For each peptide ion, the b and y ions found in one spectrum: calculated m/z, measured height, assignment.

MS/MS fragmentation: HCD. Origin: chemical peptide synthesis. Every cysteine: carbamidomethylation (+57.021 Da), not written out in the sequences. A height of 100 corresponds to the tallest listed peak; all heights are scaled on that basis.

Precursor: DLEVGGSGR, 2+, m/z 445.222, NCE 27
175.119;1 (y1)
217.111;2 (y5²⁺)
229.118;55 (b2)
232.140;2 (y2)
266.646;1 (y6²⁺)
319.172;3 (y3)
331.167;1 (y7²⁺)
358.161;39 (b3)
376.194;12 (y4)
433.215;100 (y5)
457.229;3 (b4)
532.284;65 (y6)
661.326;46 (y7)

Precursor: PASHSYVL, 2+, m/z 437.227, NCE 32
132.102;59 (y1)
169.097;9 (b2)
197.098;18 (b4²⁺)
231.170;30 (y2)
240.614;67 (b5²⁺)
256.129;8 (b3)
322.145;56 (b6²⁺)
371.680;3 (b7²⁺)
393.188;32 (b4)
480.220;100 (b5)
618.325;4 (y5)
643.283;59 (b6)
742.352;14 (b7)
776.394;3 (y7)

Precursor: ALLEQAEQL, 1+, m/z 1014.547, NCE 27
185.128;9 (b2)
260.160;18 (y2)
298.213;27 (b3)
427.255;31 (b4)
460.240;6 (y4)
555.314;56 (b5)
588.299;39 (y5)
626.351;100 (b6)
717.341;15 (y6)
755.393;98 (b7)
830.425;16 (y7)
883.452;75 (b8)

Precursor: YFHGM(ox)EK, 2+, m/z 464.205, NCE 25
147.113;12 (y1)
276.155;5 (y2)
309.139;100 (y5²⁺)
311.139;15 (b2)
382.673;33 (y6²⁺)
423.191;6 (y3)
448.198;17 (b3)
480.212;36 (y4)
617.271;72 (y5)
652.255;2 (b5)
764.340;12 (y6)
781.297;6 (b6)